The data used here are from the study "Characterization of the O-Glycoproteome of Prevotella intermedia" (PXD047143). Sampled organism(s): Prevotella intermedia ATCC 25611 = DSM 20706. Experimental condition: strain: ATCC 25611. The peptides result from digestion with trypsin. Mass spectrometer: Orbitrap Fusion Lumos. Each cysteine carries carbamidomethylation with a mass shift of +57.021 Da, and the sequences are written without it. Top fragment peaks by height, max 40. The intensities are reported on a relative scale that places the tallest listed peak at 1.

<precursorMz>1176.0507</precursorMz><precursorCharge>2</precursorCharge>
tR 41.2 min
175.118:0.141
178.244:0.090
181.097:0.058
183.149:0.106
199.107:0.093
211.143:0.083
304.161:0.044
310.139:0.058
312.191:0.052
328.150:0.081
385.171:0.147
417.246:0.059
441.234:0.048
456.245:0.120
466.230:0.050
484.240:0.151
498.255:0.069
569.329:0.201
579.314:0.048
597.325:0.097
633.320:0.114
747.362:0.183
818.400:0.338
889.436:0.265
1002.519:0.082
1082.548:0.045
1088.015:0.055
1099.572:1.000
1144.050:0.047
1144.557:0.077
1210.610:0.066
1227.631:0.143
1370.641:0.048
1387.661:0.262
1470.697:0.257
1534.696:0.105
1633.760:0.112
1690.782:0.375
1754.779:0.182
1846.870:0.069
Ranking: no peptide assigned
Measured neutral mass: 2350.087 Da